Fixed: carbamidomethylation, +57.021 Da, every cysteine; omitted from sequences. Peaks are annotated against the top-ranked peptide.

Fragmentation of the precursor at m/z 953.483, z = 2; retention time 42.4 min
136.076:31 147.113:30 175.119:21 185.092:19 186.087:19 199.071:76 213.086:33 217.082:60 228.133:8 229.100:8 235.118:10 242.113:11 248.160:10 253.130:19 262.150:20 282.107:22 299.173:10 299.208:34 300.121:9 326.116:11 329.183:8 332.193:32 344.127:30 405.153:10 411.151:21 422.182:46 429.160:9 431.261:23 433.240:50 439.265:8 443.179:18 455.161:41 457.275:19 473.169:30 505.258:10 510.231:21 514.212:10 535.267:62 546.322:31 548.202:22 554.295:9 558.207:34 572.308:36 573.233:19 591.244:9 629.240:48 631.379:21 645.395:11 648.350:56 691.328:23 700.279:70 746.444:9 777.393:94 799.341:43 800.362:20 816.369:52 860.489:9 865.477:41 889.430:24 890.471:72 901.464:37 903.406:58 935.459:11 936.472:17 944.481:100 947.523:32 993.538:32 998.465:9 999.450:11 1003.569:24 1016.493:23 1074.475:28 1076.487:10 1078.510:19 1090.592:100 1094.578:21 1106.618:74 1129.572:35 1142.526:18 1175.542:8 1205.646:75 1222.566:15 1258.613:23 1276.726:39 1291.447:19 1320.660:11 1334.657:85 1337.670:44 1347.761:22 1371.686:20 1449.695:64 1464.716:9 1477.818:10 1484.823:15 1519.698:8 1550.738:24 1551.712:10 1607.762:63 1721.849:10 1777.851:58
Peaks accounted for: 175.119 is y1 +R, 262.150 is y2 +S, 422.182 is y3 +C, 535.267 is y4 +I, 648.350 is y5 +I, 777.393 is y6 +E, 890.471 is y7 +I, 1003.569 is y8 +L, 1090.592 is y9 +S, 1334.657 is y11 +ED, 1449.695 is y12 +D, 1550.738 is y13 +T, 1607.762 is y14 +G, 1777.851 is y16 +GL, 889.430 is y16++, 299.208 is b3 +KGL, 457.275 is b5 +GT, 572.308 is b6 +D, 816.369 is b8 +ED, 903.406 is b9 +S, 1016.493 is b10 +L, 1129.572 is b11 +I, 1258.613 is b12 +E, 1371.686 is b13 +I, 405.153 is y3-NH3, 439.265 is b5-H2O, 554.295 is b6-H2O, 799.341 is b8-NH3, 998.465 is b10-H2O, 999.450 is b10-NH3, 944.481 is precursor-H2O++, 199.071 is TD-H2O internal, 217.082 is TD internal, 228.133 is GLG internal, 329.183 is GLGT internal
ID: KGLGTDEDSLIEIICSR 0.99
Modifications: only the fixed ones
Chemical formula: C79H136N22O30S
Calculated mass: 1904.9513 Da
Matched intensity: 49%
Cleavages seen: 14 of 16

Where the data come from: This one is from Homo sapiens. Sample conditions: run type: fraction series; strain: MHCC97H; material: cells; health: hepatocellular carcinoma; method: Q Exactive, data-dependent LC-MS/MS; fraction: fraction 5. Dissociation method: HCD.